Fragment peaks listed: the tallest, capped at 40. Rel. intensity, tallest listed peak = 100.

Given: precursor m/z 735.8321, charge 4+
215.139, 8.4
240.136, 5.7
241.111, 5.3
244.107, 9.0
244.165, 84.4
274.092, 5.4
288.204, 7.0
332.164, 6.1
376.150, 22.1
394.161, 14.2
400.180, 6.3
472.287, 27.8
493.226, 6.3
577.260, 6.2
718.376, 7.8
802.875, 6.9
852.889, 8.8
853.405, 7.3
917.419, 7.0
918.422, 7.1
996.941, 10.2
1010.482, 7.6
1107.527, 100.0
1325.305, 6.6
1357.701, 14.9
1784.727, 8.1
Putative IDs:
1. KEFGDTGEGWETVEMHPAYTEEELR | 0.90
Modified residues: none
Formula: C128H186N32O46S
Theoretical neutral mass: 2939.2920 Da
Precursor mass error: +2.5 ppm
Matched intensity: 44%
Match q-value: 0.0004
From protein: Nucleobindin-1 (NUCB1, Q02818)
Protein positions: 324-348
Taxon: Homo sapiens
Peak assignments:
288.204 → y2
1010.482 → y8
1107.527 → y9
852.889 → y14++
917.419 → y15++
577.260 → b5
240.136 → b2-H2O
376.150 → internal YTE-H2O
394.161 → internal YTE

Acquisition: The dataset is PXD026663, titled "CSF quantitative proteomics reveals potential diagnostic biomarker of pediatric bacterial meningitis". The material is from Homo sapiens. Conditions of this sample: material: cerebrospinal fluid. Proteins were subjected to digestion with trypsin. The mass spectrometer was Q Exactive. The software merged each recognised isotope cluster into one peak at charge 1.